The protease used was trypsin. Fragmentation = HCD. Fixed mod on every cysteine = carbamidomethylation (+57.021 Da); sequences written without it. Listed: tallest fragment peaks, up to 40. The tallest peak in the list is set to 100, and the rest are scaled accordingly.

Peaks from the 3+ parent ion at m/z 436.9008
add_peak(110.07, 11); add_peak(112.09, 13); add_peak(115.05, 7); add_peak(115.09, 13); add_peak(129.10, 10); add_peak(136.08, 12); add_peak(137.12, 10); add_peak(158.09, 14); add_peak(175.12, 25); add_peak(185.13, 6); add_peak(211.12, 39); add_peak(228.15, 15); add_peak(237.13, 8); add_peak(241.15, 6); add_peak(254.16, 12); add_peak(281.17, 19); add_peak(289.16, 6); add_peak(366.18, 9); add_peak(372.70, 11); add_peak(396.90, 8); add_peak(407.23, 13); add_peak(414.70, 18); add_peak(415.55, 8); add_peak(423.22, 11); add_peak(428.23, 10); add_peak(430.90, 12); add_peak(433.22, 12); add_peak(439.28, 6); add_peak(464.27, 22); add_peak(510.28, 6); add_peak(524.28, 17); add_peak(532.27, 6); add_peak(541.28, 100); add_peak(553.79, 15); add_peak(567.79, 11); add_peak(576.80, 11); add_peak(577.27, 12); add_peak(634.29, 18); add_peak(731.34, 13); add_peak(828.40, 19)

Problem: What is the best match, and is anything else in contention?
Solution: ARPRPPGGSGGGSR (firm, 99%)

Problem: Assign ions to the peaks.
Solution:
| m/z | ion |
|---|---|
| 112.09 | immonium R-NH3 |
| 115.05 | internal-GG |
| 158.09 | y1-NH3 |
| 175.12 | y1 |
| 211.12 | b2-NH3 |
| 228.15 | b2 |
| 241.15 | b4²⁺ |
| 254.16 | internal-RP |
| 281.17 | b5-NH3²⁺ |
| 366.18 | y9²⁺ |
| 414.70 | y10²⁺ |
| 430.90 | parent-H2O³⁺ |
| 433.22 | y5 |
| 464.27 | b4-NH3 |
| 524.28 | b12²⁺ |
| 532.27 | y12-H2O²⁺ |
| 541.28 | y12²⁺ |
| 567.79 | b13²⁺ |
| 577.27 | y7 |
| 634.29 | y8 |
| 731.34 | y9 |
| 828.40 | y10 |

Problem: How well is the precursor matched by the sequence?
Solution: Computed m/z 436.9008, giving -0.1 ppm error.

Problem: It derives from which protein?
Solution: Transcription factor SOX-12 (SOX12, O15370), residues 122 to 135.

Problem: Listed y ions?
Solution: y1, y5, y7, y8, y9, y10 and y12.

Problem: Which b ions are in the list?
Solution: b2, b4, b12 and b13.